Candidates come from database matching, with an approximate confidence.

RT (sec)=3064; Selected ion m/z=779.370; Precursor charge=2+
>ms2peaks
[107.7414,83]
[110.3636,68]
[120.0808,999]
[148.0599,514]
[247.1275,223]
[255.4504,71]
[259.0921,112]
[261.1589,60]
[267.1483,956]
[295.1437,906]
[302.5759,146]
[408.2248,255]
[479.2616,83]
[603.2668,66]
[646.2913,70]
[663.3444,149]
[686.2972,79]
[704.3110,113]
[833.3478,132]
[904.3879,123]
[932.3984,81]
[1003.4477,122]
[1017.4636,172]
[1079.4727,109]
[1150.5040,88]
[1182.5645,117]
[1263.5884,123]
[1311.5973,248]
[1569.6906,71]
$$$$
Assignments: {"120.08": "imm F", "148.06": "y(1)", "247.13": "y(2)", "259.09": "int EE", "261.16": "int FL", "267.15": "a(2)", "295.14": "b(2)", "408.22": "b(3)", "479.26": "b(4)", "1079.47": "y(9)", "1150.50": "y(10)", "1182.56": "b(10)", "1263.59": "y(11)", "1311.60": "b(11)"}
Best hit: FFLATSKEEEEVE, probability 0.99
PTMs: none | Theoretical neutral mass: 1556.7246 Da | Backbone bonds with an ion: 6 of 12 | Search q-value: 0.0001 | Protein match: Plasma membrane ATPase (ASPBRDRAFT_131155, A0A1L9UCL1) | Protein positions: 1004-1016 | Taxon: Aspergillus brasiliensis | Measured neutral mass: 1556.725 Da

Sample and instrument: The sample under study is from Aspergillus brasiliensis CBS 101740. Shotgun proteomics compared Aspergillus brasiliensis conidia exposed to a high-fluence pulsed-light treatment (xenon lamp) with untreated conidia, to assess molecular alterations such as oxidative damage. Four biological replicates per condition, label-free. Conditions of this sample: strain: CBS 101740; material: conidia; treatment: untreated control; dose: 0 J/cm2. Enzymatic digestion was performed using trypsin. Source instrument: Q Exactive HF.